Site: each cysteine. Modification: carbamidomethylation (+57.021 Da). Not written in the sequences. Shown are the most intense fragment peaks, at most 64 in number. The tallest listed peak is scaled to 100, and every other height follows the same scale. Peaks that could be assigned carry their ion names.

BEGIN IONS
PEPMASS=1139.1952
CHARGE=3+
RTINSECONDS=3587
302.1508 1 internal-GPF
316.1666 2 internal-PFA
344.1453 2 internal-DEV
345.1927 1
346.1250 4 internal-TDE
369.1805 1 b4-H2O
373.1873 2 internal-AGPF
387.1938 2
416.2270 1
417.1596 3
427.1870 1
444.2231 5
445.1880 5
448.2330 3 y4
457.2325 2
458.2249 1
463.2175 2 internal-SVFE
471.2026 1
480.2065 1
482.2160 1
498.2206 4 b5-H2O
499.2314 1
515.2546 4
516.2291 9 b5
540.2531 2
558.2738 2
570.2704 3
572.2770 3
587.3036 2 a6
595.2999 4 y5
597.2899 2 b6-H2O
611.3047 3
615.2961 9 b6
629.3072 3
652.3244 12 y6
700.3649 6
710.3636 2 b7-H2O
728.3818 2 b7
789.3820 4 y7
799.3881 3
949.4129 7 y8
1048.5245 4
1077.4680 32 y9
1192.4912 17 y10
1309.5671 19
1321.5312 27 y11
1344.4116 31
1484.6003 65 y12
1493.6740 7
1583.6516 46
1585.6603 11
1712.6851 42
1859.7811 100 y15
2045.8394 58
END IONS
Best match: AVTDEVLAGPFAAQSVFEVYEDQCHGFMAAR
Estimated confidence: confident
Lower-ranked matches: none in contention
Calculated mass: 3414.5649 Da
Precursor mass error: -0.3 ppm
Intensity explained: 53%
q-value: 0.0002
Order not shown by the fragments: A1-E5, A8-V16, F17-V19, M28-R31

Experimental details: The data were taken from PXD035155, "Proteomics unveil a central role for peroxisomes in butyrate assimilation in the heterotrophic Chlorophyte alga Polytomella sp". Species of origin: Polytomella sp. SAG 198.80. Protein cleavage by trypsin. Acquired on Q Exactive HF.